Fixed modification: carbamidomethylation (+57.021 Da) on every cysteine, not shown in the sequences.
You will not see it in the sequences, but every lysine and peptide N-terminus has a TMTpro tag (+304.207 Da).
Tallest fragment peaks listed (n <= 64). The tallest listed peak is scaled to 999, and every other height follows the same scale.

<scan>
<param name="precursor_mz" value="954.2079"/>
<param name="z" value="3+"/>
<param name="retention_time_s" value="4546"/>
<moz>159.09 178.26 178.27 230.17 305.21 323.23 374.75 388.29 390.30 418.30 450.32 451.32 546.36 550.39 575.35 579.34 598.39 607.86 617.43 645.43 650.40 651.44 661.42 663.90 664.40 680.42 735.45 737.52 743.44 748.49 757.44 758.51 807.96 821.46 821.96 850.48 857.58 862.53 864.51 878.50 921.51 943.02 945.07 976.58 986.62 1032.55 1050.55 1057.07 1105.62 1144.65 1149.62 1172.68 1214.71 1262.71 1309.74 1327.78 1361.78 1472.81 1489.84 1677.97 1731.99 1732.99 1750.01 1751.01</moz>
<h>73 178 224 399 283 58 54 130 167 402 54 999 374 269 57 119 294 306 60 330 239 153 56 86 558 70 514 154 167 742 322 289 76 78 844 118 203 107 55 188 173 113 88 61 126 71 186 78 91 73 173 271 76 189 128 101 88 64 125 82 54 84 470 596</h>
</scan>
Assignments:
451.32,y1 +K
550.39,y2 +V
651.44,y3 +T
748.49,y4 +P
374.75,y4++
862.53,y5 +N
976.58,y6 +N
1105.62,y7 +E
737.52,b1 +K
579.34,b5++
1214.71,b6 +G
607.86,b6++
1327.78,b7 +L
664.40,b7++
757.44,b8++ +W
821.96,b9++ +E
878.50,b10++ +I
943.02,b11++ +E
1057.07,b13++ +NN
159.09,imm(W)
305.21,cleaved tag
Interpretation: KGFSEGLWEIENNPTVK
Assignment confidence: very strong
Mods: only the fixed ones; Elemental formula: C112[13C]21H209N25[15N]6O37; Calculated monoisotopic mass: 2859.5952 Da; Backbone bonds with an ion: 13 of 16; Taxon: Mus musculus; Measured neutral mass: 2859.602 Da; Order not shown by the fragments: G2-E5

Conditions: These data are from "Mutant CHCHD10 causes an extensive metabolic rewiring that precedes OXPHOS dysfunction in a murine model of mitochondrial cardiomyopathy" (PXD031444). Derived from Mus musculus. Recorded for this sample: material: heart. enzyme=trypsin. The spectra come from Orbitrap Fusion Lumos, and fragmentation was by HCD.